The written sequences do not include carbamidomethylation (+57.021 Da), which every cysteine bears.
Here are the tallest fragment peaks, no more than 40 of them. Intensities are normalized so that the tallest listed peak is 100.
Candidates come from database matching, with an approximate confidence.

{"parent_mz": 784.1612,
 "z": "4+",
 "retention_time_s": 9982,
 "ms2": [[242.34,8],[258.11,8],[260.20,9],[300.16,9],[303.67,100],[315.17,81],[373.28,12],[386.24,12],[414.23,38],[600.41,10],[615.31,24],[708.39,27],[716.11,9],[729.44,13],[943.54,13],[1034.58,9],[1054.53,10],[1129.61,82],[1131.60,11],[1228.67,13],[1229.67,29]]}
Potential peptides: {"SLNVPFAIADATALTEAGYVGEDVENILLK": "90%"}
Mods: none
Share of listed intensity explained: 60%
Protein: ATP-dependent Clp protease ATP-binding subunit ClpX (clpX, Q8DUI0)
Position in protein: 134-163
Species: Streptococcus mutans
Peak identities:
mz,ion
260.20,y_2+
300.16,IAD internal
315.17,b_3+
373.28,y_3+
386.24,a_4+
414.23,b_4+
600.41,y_5+
615.31,PFAIAD internal
729.44,y_6+
943.54,y_8+
1129.61,y_10+
1228.67,y_11+

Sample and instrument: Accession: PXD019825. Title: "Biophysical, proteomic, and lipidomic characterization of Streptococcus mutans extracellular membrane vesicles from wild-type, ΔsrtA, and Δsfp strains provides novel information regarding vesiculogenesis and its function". This one is from Streptococcus mutans serotype C. Peptides were produced with trypsin as the protease. Spectra were acquired on Q Exactive HF.